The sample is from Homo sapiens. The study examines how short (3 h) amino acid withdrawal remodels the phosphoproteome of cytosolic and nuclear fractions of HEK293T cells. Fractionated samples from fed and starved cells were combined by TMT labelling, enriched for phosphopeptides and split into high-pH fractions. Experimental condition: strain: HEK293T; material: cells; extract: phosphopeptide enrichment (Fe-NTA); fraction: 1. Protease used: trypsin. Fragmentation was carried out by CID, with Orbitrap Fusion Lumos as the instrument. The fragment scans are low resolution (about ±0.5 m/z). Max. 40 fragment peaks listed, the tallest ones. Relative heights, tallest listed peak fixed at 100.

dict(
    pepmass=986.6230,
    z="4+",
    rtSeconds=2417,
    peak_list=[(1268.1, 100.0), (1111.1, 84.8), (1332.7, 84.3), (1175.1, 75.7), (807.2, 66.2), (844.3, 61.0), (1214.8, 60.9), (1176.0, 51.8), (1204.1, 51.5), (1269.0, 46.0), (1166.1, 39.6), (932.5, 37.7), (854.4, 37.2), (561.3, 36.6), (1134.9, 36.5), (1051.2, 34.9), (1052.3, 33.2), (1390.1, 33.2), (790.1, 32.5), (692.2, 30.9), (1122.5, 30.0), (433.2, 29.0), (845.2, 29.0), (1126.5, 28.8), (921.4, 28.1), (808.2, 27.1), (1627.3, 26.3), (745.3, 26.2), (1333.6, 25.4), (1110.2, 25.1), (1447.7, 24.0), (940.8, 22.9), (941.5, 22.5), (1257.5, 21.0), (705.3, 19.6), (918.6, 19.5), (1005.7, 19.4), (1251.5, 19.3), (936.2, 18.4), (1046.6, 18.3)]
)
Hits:
1) (tmt)-QEEEVDYES(ph)EEEEEREGEENDDEDMQEER (98%)
Modified residues: a TMT 6/10/11-plex tag on the N-terminus and phosphorylation on S9
Elemental formula: C149[13C]4H229N39[15N]O78PS
Mass error: -2.9 ppm
Backbone bonds with an ion: 16 of 28
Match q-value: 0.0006
From protein: DNA-directed RNA polymerase I subunit RPA1 (POLR1A, O95602)
Observed mass: 3942.463 Da
Order taken from the database: Q1-E4, D6-Y7, S9-E11, R15-E16, G17-E18, N20-D21, E27-R29
Annotated peaks:
| m/z | ion |
|---|---|
| 433.2 | y3 |
| 561.3 | y4 |
| 692.2 | y5 |
| 705.3 | y11++ |
| 745.3 | b4 |
| 807.2 | y6 |
| 808.2 | y6 isotope |
| 844.3 | b5 |
| 845.2 | b5 isotope |
| 936.2 | y7 |
| 940.8 | y15++ |
| 1005.7 | y16++ |
| 1051.2 | y8 |
| 1110.2 | y26+++ or b15++ |
| 1122.5 | b7 |
| 1134.9 | y18++ |
| 1166.1 | y9 or b16-H2O++ |
| 1175.1 | b16++ |
| 1251.5 | b8 |
| 1268.1 | b18++ |
| 1332.7 | b19++ |